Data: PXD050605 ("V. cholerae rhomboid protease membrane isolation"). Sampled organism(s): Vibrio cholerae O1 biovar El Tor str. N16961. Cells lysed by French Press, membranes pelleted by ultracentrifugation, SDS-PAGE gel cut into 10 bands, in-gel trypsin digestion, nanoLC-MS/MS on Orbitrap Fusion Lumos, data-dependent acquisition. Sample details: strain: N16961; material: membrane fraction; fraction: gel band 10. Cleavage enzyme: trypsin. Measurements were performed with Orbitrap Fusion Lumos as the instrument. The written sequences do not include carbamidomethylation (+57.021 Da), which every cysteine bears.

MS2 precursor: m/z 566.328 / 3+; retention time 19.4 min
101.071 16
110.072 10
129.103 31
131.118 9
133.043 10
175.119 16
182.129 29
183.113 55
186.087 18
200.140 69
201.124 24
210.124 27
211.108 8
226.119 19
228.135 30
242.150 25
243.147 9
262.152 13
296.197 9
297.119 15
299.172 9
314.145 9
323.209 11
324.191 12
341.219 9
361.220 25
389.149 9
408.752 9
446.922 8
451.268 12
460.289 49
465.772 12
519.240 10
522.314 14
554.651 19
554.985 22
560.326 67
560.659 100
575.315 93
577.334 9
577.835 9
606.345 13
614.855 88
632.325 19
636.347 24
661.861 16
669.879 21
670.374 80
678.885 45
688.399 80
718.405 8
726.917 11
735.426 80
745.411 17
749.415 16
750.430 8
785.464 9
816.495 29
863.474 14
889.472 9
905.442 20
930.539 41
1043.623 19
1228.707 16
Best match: QVIQGQLNKLDVVSR, 0.99
Modified residues: none | Formula: C73H129N23O23 | Bonds covered: 12 of 14 | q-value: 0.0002 | From protein: Ubiquinone biosynthesis accessory factor UbiK (ubiK, Q9KVI3) | Location: 35-49
Assignments: 560.659 precursor-17(3+); 575.315 y5; 614.855 y11(2+); 735.426 y13(2+); 688.399 y6; 670.374 y12-17(2+); 200.140 a2; 560.326 precursor-18(3+); 460.289 y4; 678.885 y12(2+); 930.539 y8; 228.135 b2; 816.495 y7; 210.124 b2-18; 242.150 IQ internal; 361.220 y3; 636.347 b6-18; 669.879 y12-18(2+); 1043.623 y9; 186.087 QG internal; 1228.707 y11; 175.119 y1; 101.071 a1; 863.474 b8-18; 522.314 y9(2+); 262.152 y2; 606.345 y11-17(2+); 324.191 b3-17; 465.772 y8(2+); 451.268 b4-18; 323.209 b3-18; 726.917 y13-17(2+); 341.219 b3; 408.752 y7(2+); 243.147 NK internal; 314.145 QGQ internal; 577.835 y10-17(2+); 299.172 IQG internal; 577.334 y10-18(2+); 211.108 b2-17